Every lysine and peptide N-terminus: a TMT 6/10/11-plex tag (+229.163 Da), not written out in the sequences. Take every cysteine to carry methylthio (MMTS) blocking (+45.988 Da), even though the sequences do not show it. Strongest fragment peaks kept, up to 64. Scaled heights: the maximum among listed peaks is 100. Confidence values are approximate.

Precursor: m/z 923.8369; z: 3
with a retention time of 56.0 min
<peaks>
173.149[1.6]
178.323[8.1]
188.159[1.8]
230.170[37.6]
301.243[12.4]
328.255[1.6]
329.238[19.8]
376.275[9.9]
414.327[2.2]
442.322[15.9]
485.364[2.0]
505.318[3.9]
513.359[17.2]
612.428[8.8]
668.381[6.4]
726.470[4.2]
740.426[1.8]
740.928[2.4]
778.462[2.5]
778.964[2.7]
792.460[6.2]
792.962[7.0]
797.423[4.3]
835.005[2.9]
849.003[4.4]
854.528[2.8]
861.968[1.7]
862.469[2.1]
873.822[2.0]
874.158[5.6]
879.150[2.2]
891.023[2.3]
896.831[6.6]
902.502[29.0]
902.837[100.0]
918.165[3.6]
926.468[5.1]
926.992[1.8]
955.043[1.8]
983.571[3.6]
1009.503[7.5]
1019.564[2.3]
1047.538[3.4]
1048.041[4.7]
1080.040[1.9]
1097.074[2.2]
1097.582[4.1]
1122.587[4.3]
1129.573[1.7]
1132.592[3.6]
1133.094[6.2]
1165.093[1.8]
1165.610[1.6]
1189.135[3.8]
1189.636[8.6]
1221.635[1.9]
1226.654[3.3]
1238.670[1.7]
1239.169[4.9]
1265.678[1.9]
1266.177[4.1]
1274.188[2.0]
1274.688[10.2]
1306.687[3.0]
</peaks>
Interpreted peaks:
376.28: y1+
505.32: y2+
668.38: y3+
797.42: y4+
926.47: y5+
329.24: b1+
442.32: b2+
513.36: b3+
612.43: b4+
726.47: b5+
854.53: b6+
983.57: b7+
1226.65: b9+
792.46: b10++
849.00: b11++
1133.09: b15++
1009.50: y6-CH4SO+
1122.59: y7-CH4SO+
301.24: a1+
414.33: a2+
485.36: a3+
902.50: parent-CH4SO+++
918.17: parent-NH3+++
230.17: whole tag
792.96: b10++ iso1
Top hit: VLAVNQENEKLM[Oxidation]EEYEK (99%)
Modifications: oxidation on M12 | Chemical formula: C113[13C]12H204N25[15N]3O39S | Theoretical neutral mass: 2768.4875 Da | Share of listed intensity explained: 51% | From protein: Alpha-actinin-3 (Actn3, O88990) | Location: 278-294 | Protein's organism: Mus musculus | Observed mass: 2768.489 Da | Residues the ladder does not order: N8-E9

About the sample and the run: The sample material stems from Mus musculus. Experimental condition: strain: C57BL/6J; material: quadriceps muscle; extract: TiO2 phosphopeptide enrichment (acetyl-lysine flow-through); sex: female; mixed groups: young, aged, aged + Corylin, pooled reference. Digestion protease: trypsin. Instrument: Orbitrap Fusion Lumos.